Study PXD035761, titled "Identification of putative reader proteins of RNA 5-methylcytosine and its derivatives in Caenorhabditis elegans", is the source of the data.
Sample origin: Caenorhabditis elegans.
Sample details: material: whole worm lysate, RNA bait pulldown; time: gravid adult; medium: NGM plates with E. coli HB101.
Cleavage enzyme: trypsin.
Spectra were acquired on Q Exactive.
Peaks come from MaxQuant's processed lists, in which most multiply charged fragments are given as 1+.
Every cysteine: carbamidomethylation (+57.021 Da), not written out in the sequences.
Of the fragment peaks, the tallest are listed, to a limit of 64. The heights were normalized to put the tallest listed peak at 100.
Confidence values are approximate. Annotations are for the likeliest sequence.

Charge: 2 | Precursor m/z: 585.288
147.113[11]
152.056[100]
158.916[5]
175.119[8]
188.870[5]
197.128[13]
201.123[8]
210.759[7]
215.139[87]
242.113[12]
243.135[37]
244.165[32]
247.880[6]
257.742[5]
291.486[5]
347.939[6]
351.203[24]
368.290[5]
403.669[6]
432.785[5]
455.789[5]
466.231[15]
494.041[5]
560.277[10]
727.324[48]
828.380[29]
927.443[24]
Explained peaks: 147.113 y1 | 351.203 y3 | 466.231 y4 | 727.324 y7 | 828.380 y8 | 927.443 y9 | 243.135 b2 | 215.139 a2 | 201.123 internal VT
Top hit: EIVTSSSN[+0.9840]GFK
Probability correct: 98%
Mods: deamidation on N8
Calculated monoisotopic mass: 1168.5612 Da
Intensity explained: 54%
Bond coverage: 6 of 10
Protein's organism: Caenorhabditis elegans
Observed mass: 1168.561 Da